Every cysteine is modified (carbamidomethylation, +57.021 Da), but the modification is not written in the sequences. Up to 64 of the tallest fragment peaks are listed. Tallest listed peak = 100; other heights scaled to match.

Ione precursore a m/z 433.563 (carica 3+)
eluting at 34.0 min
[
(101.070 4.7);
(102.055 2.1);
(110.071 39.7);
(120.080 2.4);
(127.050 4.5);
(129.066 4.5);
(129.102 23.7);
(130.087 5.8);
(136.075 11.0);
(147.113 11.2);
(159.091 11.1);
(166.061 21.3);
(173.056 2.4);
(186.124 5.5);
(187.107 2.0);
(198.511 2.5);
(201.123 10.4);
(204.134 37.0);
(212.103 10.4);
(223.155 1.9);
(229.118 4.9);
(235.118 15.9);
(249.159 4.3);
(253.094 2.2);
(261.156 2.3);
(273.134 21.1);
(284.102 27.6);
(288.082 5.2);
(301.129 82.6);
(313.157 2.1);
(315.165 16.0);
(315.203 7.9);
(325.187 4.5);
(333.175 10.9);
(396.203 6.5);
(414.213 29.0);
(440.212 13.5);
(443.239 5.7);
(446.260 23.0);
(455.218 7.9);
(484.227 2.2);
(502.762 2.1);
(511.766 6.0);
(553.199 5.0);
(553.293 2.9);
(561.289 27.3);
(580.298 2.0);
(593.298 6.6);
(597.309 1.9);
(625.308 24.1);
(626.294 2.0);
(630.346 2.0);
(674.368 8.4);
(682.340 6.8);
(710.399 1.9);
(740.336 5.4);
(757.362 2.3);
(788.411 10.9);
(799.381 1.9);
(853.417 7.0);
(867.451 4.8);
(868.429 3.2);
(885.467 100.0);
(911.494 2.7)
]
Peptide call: IYHPNIDLEGK (confidence 99%)
PTMs: none
Formula: C59H91N15O18
Calculated monoisotopic mass: 1297.6667 Da
Explained intensity: 82%
Cleavages seen: 10 of 10
Taxon: Sordaria macrospora
Peaks accounted for: 147.113 [y1 +K]; 204.134 [y2 +G]; 333.175 [y3 +E]; 446.260 [y4 +L]; 561.289 [y5 +D]; 674.368 [y6 +I]; 788.411 [y7 +N]; 885.467 [y8 +P]; 443.239 [y8^2]; 511.766 [y9^2 +H]; 593.298 [y10^2 +Y]; 414.213 [b3 +IYH]; 625.308 [b5 +PN]; 313.157 [b5^2]; 853.417 [b7 +ID]; 129.102 [y1-H2O]; 130.087 [y1-NH3]; 186.124 [y2-H2O]; 187.107 [y2-NH3]; 315.165 [y3-H2O]; 867.451 [y8-H2O]; 868.429 [y8-NH3]; 502.762 [y9-H2O^2]; 396.203 [b3-H2O]; 249.159 [a2]; 597.309 [a5]; 201.123 [internal ID-CO]; 212.103 [internal PN]; 229.118 [internal ID]; 235.118 [internal HP]; 273.134 [internal YH-CO]; 301.129 [internal YH]; 325.187 [internal PNI]; 440.212 [internal PNID]; 553.293 [internal PNIDL]; 682.340 [internal PNIDLE]; 102.055 [imm E]; 110.071 [imm H]; 136.075 [imm Y]

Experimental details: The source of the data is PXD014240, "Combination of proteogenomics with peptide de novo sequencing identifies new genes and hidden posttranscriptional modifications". The sample was prepared from Sordaria macrospora. Conditions of this sample: strain: R19027 (wild type); genotype: wild type; genome: PRJNA391581; material: mycelium; time: 7 days; medium: BMM liquid medium; method: trypsin digestion, pH 8. Enzymatic digestion was performed using trypsin.